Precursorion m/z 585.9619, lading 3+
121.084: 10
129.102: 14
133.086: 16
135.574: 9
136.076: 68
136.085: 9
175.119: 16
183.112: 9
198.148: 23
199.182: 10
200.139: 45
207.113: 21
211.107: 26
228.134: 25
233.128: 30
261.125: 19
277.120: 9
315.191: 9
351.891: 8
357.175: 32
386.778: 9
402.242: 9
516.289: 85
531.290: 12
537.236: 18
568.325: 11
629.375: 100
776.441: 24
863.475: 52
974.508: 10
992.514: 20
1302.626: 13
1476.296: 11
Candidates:
* NLEPYFESFINNLR - 0.99
Elemental formula: C81H118N20O24
Share of listed intensity explained: 78%
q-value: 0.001
From protein: Keratin, type II cytoskeletal 1 (KRT1, P04264)
Location: 226-239
Observed mass: 1754.864 Da
Specificity: one end was not made by the enzyme
Order not fixed by the main ion series: N1-L2, Y5-F6, N12-L13
Peaks accounted for:
629.375 y5+
516.289 y4+
136.076 Imm-Y
863.475 y7+
200.139 a2+
357.175 b3+
233.128 PY-CO internal
211.107 b2-NH3+
228.134 b2+
776.441 y6+
992.514 y8+
261.125 PY internal
537.236 EPYF internal
175.119 y1+
1302.626 y10+
974.508 y8-H2O+
315.191 y5++
277.120 FE internal
402.242 y3+

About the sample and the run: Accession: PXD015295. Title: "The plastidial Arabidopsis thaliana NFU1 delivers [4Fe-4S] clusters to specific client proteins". Taxonomy: Arabidopsis thaliana. Sample details: material: seedlings; time: 14 days; extract: anti-GFP co-immunoprecipitate. Protein digestion was performed with trypsin. Instrument for these spectra: Q Exactive. Where isotope peaks gave a fragment's charge, it was converted to its singly charged m/z.